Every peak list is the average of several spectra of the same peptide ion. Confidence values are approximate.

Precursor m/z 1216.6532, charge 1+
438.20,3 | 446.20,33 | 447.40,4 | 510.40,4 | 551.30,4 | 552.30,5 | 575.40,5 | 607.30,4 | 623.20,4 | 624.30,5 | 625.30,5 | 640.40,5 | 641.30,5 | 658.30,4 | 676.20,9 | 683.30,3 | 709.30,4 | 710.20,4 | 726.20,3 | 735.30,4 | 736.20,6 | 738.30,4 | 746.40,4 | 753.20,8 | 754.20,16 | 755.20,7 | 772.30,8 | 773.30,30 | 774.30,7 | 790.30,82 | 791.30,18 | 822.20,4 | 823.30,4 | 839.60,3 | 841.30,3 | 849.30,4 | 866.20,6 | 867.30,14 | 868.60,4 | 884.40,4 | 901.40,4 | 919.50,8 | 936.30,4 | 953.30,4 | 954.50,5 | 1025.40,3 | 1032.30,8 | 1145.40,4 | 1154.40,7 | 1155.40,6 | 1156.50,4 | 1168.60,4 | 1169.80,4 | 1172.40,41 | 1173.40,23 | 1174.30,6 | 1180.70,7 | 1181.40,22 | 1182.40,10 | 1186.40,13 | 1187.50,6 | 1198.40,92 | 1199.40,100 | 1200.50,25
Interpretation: ALLENTELSAR
Assignment confidence: almost certain, 99%
Calculated mass: 1215.6459 Da
Explained intensity: 50%
Bonds covered: 4 of 10
Source protein: ATP-dependent protease subunit HslV (hslV, P0A7B8)
Protein positions: 136-146
Order taken from the database: A1-L2, L3-E4, T6-E7, L8-R11
Assigned peaks:
438.20,3 n/a | 446.20,33 y4+ | 447.40,4 y4+ iso1 | 510.40,4 n/a | 551.30,4 n/a | 552.30,5 n/a | 575.40,5 n/a | 607.30,4 n/a | 623.20,4 n/a | 624.30,5 n/a | 625.30,5 n/a | 640.40,5 n/a | 641.30,5 n/a | 658.30,4 n/a | 676.20,9 y6+ | 683.30,3 n/a | 709.30,4 n/a | 710.20,4 n/a | 726.20,3 n/a | 735.30,4 n/a | 736.20,6 n/a | 738.30,4 n/a | 746.40,4 n/a | 753.20,8 n/a | 754.20,16 n/a | 755.20,7 n/a | 772.30,8 n/a | 773.30,30 y7-NH3+ | 774.30,7 y7-NH3+ iso1 | 790.30,82 y7+ | 791.30,18 y7+ iso1 | 822.20,4 n/a | 823.30,4 n/a | 839.60,3 n/a | 841.30,3 n/a | 849.30,4 n/a | 866.20,6 n/a | 867.30,14 n/a | 868.60,4 n/a | 884.40,4 n/a | 901.40,4 n/a | 919.50,8 n/a | 936.30,4 n/a | 953.30,4 n/a | 954.50,5 n/a | 1025.40,3 n/a | 1032.30,8 y9+ | 1145.40,4 n/a | 1154.40,7 n/a | 1155.40,6 n/a | 1156.50,4 n/a | 1168.60,4 n/a | 1169.80,4 n/a | 1172.40,41 n/a | 1173.40,23 n/a | 1174.30,6 n/a | 1180.70,7 n/a | 1181.40,22 n/a | 1182.40,10 n/a | 1186.40,13 n/a | 1187.50,6 n/a | 1198.40,92 precursor-H2O+ | 1199.40,100 precursor-NH3+ | 1200.50,25 n/a

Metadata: Origin (species): Escherichia coli. Spectra were acquired by CID fragmentation. Fragment tolerance: 0.5 m/z.